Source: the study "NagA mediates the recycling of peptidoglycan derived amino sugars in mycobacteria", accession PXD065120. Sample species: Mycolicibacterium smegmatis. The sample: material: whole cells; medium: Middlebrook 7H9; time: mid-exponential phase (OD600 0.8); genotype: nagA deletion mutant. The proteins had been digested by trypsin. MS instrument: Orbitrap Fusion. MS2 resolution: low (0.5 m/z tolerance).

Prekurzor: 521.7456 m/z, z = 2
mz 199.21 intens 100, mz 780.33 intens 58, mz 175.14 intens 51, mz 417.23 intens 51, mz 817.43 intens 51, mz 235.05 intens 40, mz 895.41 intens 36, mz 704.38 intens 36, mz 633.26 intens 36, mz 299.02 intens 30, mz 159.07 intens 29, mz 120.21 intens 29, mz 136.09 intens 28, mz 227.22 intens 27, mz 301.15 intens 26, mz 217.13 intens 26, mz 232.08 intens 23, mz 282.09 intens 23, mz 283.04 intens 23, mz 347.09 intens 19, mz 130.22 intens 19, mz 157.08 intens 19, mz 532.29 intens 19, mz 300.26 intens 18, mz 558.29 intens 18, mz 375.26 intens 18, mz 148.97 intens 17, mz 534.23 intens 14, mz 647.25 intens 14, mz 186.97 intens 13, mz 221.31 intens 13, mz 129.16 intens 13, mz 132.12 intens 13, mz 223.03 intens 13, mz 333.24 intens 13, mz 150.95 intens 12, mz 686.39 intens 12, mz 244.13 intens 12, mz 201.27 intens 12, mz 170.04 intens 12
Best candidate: FDFTDLER, probability 0.99
Modified residues: none | Theoretical neutral mass: 1041.4767 Da | Mass error: -0.1 ppm | Bonds covered: 6 of 7 | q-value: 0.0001 | Source protein: Pyrimidine-nucleoside phosphorylase (MSMEG_1675, A0QT13) | Observed mass: 1041.477 Da | Stretches of unproven order: L6-E7
Annotation: 780.33: y6 | 175.14: y1 | 417.23: y3 | 235.05: a2 | 895.41: y7 | 633.26: y5 | 157.08: y1-18 | 532.29: y4